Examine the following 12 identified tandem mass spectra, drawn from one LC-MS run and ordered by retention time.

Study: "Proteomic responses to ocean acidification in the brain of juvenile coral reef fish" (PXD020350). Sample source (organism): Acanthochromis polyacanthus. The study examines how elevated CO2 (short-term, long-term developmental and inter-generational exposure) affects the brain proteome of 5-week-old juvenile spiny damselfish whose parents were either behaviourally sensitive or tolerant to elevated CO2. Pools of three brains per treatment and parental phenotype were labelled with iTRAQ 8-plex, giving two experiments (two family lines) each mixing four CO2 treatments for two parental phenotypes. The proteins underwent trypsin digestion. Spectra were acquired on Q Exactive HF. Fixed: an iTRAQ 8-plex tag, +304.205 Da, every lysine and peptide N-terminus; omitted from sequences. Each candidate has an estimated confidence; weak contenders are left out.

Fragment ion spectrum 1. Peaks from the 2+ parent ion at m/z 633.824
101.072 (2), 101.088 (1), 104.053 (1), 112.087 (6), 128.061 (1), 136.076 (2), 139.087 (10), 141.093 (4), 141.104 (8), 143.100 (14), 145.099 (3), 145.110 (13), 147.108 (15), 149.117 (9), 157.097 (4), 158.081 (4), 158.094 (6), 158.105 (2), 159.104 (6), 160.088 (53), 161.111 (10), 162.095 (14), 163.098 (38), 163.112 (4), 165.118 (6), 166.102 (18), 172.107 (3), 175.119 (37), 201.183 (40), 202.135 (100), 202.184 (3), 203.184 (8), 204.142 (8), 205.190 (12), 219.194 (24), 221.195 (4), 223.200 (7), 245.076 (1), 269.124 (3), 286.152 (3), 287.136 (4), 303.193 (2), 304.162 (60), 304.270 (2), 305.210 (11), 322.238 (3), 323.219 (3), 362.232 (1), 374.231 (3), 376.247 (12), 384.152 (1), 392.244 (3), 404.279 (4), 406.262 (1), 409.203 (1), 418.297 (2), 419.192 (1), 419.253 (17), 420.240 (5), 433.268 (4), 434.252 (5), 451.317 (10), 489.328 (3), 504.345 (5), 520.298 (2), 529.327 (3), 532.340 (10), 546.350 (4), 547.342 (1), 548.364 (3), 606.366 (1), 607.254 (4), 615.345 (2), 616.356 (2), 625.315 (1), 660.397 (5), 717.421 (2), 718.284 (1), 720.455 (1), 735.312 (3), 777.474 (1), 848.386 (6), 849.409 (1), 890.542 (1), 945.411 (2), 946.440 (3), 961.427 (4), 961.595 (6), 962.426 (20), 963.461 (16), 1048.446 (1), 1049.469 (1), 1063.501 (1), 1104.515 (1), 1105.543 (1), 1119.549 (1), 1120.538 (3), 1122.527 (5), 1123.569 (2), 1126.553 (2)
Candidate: NLQGMDER (99%)
Calculated mass: 1265.6341 Da
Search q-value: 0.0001
Peak labels:
ion	m/z
y1	175.119
y2	304.162
y3	419.192
y5	607.254
y6	735.312
y7	848.386
b1	419.253
b2	532.340
b3	660.397
b4	717.421
y1-NH3	158.094
y2-H2O	286.152
y2-NH3	287.136
y6-NH3	718.284
a2	504.345
precursor-NH3++	625.315
immonium Q	101.072
immonium M	104.053
immonium R-NH3	112.087

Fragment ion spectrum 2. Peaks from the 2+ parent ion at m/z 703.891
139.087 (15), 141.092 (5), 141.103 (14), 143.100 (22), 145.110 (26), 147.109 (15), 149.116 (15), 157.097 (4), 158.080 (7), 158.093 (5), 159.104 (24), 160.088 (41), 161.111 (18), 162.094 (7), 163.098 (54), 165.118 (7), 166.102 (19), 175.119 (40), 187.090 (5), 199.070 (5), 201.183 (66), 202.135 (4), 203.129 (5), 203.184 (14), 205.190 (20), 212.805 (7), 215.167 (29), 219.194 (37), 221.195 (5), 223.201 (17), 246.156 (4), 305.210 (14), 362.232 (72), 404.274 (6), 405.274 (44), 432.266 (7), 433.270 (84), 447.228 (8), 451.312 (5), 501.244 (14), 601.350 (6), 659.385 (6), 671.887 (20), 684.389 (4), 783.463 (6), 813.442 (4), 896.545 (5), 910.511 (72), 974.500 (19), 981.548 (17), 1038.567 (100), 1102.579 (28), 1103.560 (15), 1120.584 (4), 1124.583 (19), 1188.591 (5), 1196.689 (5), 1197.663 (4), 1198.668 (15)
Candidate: GAPAM(ox)VLSQGR (99%)
Calculated mass: 1405.7654 Da
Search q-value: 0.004
Peak labels:
ion	m/z
y1	175.119
y4	447.228
y6	659.385
y9	974.500
b1	362.232
b2	433.270
b4	601.350
y1-NH3	158.093
y10-CH4SO	981.548
b5-CH4SO	684.389
b6-CH4SO	783.463
b7-CH4SO	896.545
a2	405.274
precursor-CH4SO++	671.887
whole tag	305.210

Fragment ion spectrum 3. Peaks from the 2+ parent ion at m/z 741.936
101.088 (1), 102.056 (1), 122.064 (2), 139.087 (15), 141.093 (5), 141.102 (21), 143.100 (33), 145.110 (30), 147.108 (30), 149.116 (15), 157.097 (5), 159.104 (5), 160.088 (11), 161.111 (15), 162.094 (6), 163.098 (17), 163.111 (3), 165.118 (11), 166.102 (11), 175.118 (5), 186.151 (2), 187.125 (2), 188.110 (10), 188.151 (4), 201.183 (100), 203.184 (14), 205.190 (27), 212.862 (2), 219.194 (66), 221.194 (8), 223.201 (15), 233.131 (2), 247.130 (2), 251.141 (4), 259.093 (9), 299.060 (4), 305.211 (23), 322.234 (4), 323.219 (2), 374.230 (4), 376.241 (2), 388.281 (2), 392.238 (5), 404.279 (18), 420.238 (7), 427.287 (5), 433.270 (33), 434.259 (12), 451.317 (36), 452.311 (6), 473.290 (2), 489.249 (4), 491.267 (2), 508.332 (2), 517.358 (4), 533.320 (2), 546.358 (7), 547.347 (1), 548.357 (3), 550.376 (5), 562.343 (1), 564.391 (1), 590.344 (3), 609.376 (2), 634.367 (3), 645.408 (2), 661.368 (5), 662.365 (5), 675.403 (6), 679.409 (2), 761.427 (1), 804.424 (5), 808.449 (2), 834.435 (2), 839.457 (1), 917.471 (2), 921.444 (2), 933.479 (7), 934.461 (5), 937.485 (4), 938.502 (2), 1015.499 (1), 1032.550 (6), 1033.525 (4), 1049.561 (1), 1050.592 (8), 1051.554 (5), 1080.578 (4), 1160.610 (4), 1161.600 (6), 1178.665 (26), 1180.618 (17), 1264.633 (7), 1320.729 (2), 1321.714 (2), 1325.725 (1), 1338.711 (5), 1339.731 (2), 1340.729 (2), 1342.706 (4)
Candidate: QLEEEVK (90%)
Calculated mass: 1481.8551 Da
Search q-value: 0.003
Source protein: Myosin, heavy chain 6, cardiac muscle, alpha (A0A3Q1FU36)
Position in protein: 1317-1323
Protein's organism: Acanthochromis polyacanthus
Peak labels:
ion	m/z
y1	451.317
y2	550.376
y6	1050.592
b1	433.270
b2	546.358
b3	675.403
b4	804.424
b5	933.479
b6	1032.550
immonium E	102.056
whole tag	305.211

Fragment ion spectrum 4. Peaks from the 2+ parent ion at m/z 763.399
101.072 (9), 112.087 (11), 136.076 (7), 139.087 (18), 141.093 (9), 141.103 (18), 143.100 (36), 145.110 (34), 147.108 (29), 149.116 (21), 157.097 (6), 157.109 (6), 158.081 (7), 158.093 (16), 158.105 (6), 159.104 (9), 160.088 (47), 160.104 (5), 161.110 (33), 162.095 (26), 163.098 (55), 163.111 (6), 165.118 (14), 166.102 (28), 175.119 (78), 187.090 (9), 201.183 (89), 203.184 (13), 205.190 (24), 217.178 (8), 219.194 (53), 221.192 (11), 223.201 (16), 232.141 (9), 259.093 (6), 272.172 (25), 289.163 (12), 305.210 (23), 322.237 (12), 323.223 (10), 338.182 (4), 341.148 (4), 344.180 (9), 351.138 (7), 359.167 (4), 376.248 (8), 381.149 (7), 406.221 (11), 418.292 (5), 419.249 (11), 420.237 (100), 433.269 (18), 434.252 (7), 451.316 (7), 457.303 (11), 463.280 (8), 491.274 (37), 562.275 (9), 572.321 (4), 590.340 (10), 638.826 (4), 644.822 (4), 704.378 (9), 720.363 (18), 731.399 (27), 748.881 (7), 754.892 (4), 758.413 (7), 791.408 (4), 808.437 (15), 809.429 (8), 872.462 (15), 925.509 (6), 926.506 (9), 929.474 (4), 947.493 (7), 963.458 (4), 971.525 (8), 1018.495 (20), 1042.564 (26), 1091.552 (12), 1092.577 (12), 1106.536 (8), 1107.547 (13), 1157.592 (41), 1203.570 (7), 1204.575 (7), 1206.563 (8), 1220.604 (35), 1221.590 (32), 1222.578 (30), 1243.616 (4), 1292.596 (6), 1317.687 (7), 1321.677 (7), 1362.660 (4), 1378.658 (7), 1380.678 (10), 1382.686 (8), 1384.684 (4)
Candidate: DAVNSVGLSM(ox)GR (99%)
Calculated mass: 1524.7873 Da
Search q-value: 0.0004
Peak labels:
ion	m/z
y1	175.119
y2	232.141
y11	1106.536
b1	420.237
b2	491.274
b3	590.340
b4	704.378
b5	791.408
b7	947.493
y1-H2O	157.109
y1-NH3	158.093
y5-NH3	562.275
y8-CH4SO	758.413
y10-CH4SO	971.525
y10-NH3	1018.495
b3-H2O	572.321
b6-H2O	872.462
b8-H2O	1042.564
a2	463.280
precursor-CH4SO++	731.399
precursor-NH3++	754.892
immonium R-NH3	112.087
whole tag	305.210

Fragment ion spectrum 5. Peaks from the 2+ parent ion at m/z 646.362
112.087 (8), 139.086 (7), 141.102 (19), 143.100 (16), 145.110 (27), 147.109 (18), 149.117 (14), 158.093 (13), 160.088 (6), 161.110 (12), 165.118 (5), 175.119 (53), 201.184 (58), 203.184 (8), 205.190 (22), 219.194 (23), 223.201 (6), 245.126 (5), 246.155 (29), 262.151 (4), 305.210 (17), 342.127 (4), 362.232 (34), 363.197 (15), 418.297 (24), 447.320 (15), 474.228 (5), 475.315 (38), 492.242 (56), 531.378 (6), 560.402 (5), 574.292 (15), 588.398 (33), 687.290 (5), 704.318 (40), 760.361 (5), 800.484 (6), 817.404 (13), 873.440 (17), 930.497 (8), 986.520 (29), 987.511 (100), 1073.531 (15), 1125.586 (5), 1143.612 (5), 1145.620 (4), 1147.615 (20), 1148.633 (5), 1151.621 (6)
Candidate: GLLPDETSR (99%)
Calculated mass: 1290.7086 Da
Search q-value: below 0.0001
Source protein: S-(hydroxymethyl)glutathione dehydrogenase (A0A3Q1FHK9)
Position in protein: 123-131
Protein's organism: Acanthochromis polyacanthus
Peak labels:
ion	m/z
y1	175.119
y2	262.151
y3	363.197
y4	492.242
y6	704.318
y7	817.404
y8	930.497
b1	362.232
b2	475.315
b3	588.398
b5	800.484
y1-NH3	158.093
y2-NH3	245.126
y4-H2O	474.228
y6-NH3	687.290
a2	447.320
a3	560.402
int PDE	342.127
immonium R-NH3	112.087
whole tag	305.210

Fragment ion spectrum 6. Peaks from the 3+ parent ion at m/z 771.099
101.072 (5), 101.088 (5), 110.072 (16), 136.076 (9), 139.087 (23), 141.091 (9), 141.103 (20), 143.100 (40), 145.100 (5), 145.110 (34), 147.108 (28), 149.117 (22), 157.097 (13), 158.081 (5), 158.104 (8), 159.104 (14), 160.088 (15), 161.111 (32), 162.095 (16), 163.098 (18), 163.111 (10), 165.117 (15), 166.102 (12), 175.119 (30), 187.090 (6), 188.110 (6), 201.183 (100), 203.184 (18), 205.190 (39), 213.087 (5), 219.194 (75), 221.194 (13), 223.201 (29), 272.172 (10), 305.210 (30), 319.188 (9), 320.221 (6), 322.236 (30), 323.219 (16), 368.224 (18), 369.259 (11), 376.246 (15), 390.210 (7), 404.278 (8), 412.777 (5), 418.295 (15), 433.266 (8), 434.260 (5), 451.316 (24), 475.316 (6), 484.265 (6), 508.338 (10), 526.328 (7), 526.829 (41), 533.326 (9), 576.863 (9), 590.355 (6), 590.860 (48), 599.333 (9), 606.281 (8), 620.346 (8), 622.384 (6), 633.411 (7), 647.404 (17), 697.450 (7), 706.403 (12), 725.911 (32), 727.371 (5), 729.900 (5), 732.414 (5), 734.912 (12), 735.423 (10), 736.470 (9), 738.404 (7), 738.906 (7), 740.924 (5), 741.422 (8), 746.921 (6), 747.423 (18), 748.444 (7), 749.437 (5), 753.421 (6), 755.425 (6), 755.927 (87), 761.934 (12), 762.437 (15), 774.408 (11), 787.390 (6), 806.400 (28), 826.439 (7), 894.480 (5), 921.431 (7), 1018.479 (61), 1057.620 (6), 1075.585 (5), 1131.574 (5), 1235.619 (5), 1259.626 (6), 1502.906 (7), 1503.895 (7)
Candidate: KSLDQIPDSISENTR (90%)
Calculated mass: 2310.2641 Da
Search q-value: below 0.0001
Source protein: Leucine rich repeat containing 4Bb (A0A3Q1GVV6)
Position in protein: 57-71
Protein's organism: Acanthochromis polyacanthus
Peak labels:
ion	m/z
y1	175.119
y3	390.210
y5	606.281
y7	806.400
y8	921.431
y9	1018.479
y10	1131.574
y11	1259.626
b1++	369.259
b2++	412.777
b4++	526.829
b5++	590.860
b6++	647.404
immonium Q	101.072
whole tag	305.210

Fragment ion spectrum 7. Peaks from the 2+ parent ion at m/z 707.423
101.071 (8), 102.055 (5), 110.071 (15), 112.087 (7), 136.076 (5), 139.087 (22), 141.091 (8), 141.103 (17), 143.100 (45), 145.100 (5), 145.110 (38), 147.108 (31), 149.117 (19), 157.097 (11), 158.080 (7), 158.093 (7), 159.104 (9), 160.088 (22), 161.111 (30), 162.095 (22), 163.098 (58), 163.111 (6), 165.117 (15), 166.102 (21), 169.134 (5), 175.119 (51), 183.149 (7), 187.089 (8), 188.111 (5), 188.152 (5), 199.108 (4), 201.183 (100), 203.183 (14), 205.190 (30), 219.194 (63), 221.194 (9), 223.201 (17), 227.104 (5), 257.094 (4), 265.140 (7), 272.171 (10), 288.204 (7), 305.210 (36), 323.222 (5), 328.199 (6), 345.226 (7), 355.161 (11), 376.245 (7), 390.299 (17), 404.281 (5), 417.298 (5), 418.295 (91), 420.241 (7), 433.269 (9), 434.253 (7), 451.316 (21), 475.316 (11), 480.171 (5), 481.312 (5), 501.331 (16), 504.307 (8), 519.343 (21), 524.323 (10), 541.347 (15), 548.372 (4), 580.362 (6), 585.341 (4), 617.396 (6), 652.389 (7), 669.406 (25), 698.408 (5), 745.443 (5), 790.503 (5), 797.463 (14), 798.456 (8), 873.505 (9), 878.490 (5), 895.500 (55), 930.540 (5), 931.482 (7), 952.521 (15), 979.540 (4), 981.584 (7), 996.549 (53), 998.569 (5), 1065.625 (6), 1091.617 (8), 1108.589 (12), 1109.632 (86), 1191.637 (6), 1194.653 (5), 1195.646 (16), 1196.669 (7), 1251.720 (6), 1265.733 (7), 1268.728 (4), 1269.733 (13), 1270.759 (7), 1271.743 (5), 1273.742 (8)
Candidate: LTPEQPVGLR (99%)
Calculated mass: 1412.8294 Da
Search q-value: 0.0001
Peak labels:
ion	m/z
y1	175.119
y2	288.204
y3	345.226
y5	541.347
y6	669.406
y7	798.456
y8	895.500
y9	996.549
b1	418.295
b2	519.343
b4	745.443
b5	873.505
y1-NH3	158.093
y3-NH3	328.199
y5-NH3	524.323
y6-NH3	652.389
b2-H2O	501.331
b8-NH3	1109.632
a1	390.299
precursor-H2O++	698.408
int PEQ	355.161
immonium Q	101.071
immonium E	102.055
immonium R-NH3	112.087

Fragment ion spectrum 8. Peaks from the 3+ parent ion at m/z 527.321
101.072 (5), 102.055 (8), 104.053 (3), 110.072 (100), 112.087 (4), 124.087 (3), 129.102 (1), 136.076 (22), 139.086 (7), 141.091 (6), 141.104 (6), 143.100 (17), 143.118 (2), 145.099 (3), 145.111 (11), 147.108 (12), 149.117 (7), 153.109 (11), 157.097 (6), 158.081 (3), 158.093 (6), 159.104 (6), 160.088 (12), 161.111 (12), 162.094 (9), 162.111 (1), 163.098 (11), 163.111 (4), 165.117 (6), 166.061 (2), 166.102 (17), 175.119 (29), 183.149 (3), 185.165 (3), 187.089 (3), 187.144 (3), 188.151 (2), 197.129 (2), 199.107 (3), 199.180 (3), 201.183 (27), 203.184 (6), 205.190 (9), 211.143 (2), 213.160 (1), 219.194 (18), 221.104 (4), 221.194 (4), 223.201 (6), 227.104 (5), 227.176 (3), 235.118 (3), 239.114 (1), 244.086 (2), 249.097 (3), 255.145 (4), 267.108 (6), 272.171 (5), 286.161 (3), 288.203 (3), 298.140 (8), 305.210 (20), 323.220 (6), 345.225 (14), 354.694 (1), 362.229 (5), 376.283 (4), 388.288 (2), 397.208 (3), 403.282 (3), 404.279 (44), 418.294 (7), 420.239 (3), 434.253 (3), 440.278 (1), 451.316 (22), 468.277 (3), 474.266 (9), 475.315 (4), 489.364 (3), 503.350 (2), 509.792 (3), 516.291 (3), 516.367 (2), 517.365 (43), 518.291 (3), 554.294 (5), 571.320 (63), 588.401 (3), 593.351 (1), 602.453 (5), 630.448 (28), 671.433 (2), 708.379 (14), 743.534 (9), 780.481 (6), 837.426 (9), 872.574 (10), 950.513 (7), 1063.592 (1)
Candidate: VLILEHPEAVR (99%)
Calculated mass: 1578.9400 Da
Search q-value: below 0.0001
Source protein: Geranylgeranyl pyrophosphate synthase (A0A3Q1EXU9)
Position in protein: 104-114
Protein's organism: Acanthochromis polyacanthus
Peak labels:
ion	m/z
y1	175.119
y3	345.225
y4	474.266
y5	571.320
y5++	286.161
y6	708.379
y6++	354.694
y7	837.426
y8	950.513
y9	1063.592
b1	404.279
b2	517.365
b3	630.448
b4	743.534
b5	872.574
y1-NH3	158.093
y5-NH3	554.294
a1	376.283
a2	489.364
a3	602.453
int PE-CO	199.107
int LI-CO	199.180
int PE	227.104
int LI	227.176
int HP	235.118
int EH-CO	239.114
int EH-H2O	249.097
int EH	267.108
int PEA	298.140
int PEAV	397.208
immonium E	102.055
immonium H	110.072
immonium R-NH3	112.087
whole tag	305.210

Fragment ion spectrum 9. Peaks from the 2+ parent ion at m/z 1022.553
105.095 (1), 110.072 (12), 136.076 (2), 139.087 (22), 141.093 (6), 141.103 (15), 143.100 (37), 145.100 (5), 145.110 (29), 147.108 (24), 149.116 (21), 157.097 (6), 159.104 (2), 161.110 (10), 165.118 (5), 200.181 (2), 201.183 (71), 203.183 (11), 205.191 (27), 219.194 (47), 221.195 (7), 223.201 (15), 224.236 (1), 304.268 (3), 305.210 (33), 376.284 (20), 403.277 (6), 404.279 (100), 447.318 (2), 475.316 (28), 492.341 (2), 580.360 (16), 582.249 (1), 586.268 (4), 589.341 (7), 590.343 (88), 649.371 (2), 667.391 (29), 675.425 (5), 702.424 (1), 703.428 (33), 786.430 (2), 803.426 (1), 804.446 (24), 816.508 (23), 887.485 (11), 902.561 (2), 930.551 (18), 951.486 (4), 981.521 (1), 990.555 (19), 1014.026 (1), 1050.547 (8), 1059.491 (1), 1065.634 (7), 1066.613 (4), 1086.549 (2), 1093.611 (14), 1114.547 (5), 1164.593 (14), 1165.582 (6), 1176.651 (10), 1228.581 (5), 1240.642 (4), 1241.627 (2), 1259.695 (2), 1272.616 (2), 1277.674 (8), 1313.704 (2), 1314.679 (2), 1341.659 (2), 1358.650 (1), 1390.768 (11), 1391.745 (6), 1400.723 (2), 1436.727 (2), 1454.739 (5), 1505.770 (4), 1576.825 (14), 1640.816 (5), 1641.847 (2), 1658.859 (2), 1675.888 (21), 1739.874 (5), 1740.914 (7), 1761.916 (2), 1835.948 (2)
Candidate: VADLLNYM(ox)HSKE (99%)
Calculated mass: 2043.0920 Da
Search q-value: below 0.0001
Peak labels:
ion	m/z
y2	580.360
y3	667.391
y4	804.446
y5	951.486
y6	1114.547
y7	1228.581
y8	1341.659
y9	1454.739
y11	1640.816
b1	404.279
b2	475.316
b3	590.343
b4	703.428
b5	816.508
b6	930.551
b7	1093.611
b8	1240.642
y3-H2O	649.371
y4-H2O	786.430
y5-CH4SO	887.485
y6-CH4SO	1050.547
y7-CH4SO	1164.593
y8-CH4SO	1277.674
y9-H2O	1436.727
y11-CH4SO	1576.825
b8-CH4SO	1176.651
b9-CH4SO	1313.704
a1	376.284
a2	447.318
a6	902.561
precursor-CH4SO++	990.555
precursor-NH3++	1014.026
immonium H	110.072
immonium Y	136.076
whole tag	305.210

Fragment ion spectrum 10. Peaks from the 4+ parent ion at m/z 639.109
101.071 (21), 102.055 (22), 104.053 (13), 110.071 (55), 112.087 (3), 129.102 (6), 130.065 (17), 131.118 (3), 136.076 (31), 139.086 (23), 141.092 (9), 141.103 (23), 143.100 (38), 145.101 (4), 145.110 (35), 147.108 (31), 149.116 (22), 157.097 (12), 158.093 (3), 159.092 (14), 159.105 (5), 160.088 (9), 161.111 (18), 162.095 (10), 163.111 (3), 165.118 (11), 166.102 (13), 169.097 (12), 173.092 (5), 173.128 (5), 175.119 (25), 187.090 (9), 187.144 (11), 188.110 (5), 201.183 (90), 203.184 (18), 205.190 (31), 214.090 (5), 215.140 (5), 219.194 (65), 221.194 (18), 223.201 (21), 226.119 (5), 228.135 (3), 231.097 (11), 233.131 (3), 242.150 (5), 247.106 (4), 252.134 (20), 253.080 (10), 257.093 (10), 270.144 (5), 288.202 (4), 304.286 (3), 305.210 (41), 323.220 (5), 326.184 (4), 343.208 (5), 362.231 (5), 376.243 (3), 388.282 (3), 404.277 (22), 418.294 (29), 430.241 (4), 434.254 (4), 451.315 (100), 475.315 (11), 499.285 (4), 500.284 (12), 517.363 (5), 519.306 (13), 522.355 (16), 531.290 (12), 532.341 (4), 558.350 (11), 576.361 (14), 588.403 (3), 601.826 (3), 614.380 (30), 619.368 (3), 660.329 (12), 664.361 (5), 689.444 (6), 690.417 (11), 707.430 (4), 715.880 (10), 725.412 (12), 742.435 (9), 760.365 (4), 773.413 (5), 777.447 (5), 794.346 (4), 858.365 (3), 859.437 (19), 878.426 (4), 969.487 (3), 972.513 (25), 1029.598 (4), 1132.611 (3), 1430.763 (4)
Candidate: VATLAEGKEWSIETSPAR (90%)
Calculated mass: 2552.4060 Da
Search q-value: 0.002
Peak labels:
ion	m/z
y1	175.119
y3	343.208
y4	430.241
y5	531.290
y6	660.329
y7	773.413
b1	404.277
b2	475.315
b3	576.361
b4	689.444
y1-NH3	158.093
y3-NH3	326.184
b3-H2O	558.350
immonium E	102.055
immonium R-NH3	112.087
immonium W	159.092
whole tag	305.210

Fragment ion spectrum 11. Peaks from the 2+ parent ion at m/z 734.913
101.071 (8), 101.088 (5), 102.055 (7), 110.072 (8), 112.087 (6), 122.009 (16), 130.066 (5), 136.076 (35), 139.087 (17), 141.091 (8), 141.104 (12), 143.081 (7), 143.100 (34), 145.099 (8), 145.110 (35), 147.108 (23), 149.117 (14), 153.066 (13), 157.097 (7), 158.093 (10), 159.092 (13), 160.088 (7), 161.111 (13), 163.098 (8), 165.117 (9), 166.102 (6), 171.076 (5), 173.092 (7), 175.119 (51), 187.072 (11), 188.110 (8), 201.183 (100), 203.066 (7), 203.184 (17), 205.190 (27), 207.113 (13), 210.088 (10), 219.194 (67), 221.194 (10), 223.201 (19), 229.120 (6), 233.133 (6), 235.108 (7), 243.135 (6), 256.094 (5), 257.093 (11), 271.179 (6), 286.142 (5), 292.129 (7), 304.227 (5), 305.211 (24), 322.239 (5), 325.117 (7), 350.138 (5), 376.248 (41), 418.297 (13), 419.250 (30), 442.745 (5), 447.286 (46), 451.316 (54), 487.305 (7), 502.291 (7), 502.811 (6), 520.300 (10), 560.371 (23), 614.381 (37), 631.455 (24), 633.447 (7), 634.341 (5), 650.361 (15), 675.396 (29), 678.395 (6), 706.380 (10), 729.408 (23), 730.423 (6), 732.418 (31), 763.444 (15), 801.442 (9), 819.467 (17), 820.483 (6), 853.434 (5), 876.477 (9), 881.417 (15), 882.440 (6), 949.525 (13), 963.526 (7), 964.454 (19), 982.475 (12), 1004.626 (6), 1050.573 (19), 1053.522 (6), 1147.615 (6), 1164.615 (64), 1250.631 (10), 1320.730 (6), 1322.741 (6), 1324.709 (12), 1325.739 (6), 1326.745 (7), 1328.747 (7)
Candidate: NTWLYQALR (99%)
Calculated mass: 1467.8141 Da
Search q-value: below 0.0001
Peak labels:
ion	m/z
y1	175.119
y4	487.305
y5	650.361
y6	763.444
y7	949.525
y8	1050.573
b1	419.250
b2	520.300
b3	706.380
b4	819.467
y1-NH3	158.093
y2-NH3	271.179
b2-H2O	502.291
a3	678.395
immonium Q	101.071
immonium R-NH3	112.087
immonium Y	136.076
immonium W	159.092
whole tag	305.211

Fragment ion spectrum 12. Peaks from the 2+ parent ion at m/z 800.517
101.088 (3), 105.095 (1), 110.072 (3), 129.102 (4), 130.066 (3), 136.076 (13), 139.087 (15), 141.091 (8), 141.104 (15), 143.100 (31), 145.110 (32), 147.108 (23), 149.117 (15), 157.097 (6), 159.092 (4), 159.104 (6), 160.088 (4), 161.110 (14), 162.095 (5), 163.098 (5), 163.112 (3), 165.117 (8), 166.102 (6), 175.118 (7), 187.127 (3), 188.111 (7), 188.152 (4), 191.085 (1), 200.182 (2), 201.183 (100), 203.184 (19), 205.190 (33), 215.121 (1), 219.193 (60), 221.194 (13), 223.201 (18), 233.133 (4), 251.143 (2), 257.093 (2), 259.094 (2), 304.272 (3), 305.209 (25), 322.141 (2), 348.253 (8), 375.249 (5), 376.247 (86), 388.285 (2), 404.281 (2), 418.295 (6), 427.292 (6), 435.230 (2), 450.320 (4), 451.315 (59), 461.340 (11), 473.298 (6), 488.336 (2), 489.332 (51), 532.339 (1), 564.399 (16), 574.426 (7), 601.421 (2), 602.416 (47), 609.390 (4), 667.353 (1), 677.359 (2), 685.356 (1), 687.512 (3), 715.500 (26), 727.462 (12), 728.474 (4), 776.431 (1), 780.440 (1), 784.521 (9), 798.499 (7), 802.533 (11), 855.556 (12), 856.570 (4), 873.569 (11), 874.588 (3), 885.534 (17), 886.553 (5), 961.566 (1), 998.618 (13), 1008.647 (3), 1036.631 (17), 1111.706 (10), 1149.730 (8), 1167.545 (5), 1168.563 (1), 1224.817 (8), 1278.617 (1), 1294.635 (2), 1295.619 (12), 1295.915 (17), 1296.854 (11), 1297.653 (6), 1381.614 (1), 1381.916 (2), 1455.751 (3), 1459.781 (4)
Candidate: ALLLSAYIK (99%)
Calculated mass: 1599.0221 Da
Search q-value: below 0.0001
Peak labels:
ion	m/z
y1	451.315
y2	564.399
y3	727.462
y4	798.499
y5	885.534
y6	998.618
y7	1111.706
b1	376.247
b2	489.332
b3	602.416
b4	715.500
b5	802.533
b6	873.569
b7	1036.631
b5-H2O	784.521
b6-H2O	855.556
a1	348.253
a2	461.340
a3	574.426
int SAY	322.141
int LLLS	427.292
immonium Y	136.076
whole tag	305.209